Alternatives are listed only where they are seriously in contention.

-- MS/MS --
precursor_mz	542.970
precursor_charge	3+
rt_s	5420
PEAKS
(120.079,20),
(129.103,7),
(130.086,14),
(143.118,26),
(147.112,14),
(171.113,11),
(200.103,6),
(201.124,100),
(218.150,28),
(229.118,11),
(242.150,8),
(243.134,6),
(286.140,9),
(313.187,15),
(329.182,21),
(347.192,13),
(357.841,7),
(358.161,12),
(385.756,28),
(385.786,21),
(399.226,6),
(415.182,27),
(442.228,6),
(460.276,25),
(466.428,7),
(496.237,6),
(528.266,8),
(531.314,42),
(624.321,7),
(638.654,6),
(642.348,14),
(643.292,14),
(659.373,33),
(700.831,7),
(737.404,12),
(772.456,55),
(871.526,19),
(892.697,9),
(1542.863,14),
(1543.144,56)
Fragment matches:
129.103	y1-H2O
130.086	y1-NH3
143.118	int(IG-CO)
147.112	y1
171.113	int(IG)
200.103	int(QA)
201.124	a2
218.150	y2
229.118	b2
242.150	int(LQ)
243.134	int(LE)
286.140	b3
313.187	int(LQA)
329.182	y3-H2O
347.192	y3
358.161	int(LED)
399.226	b4
415.182	int(GLED)
442.228	int(QAIE)
460.276	y4
528.266	b5
531.314	y5
642.348	y6-NH3
643.292	b6
659.373	y6
772.456	y7
871.526	y8
Proposed peptides:
1. DIGLEDIVLQAIEAK, probability 99%
Modified residues: none
Elemental formula: C72H123N17O25
Monoisotopic mass: 1625.8876 Da
Residues the ladder does not order: D1-I2

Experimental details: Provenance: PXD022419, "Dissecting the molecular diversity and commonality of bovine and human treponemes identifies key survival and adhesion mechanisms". Comparative genomics of bovine digital dermatitis treponemes, human treponemes and a bovine gastrointestinal treponeme, supported by shotgun proteomics of the sequenced strains grown in routine culture. Proteomes were used to confirm expression of genes unique to bovine strains, such as the phosphate utilisation cluster and the mannuronic acid sugar pathway. Sample conditions: organism: Treponema phagedenis; material: cell pellet. Protease used: trypsin. MS used: Q Exactive.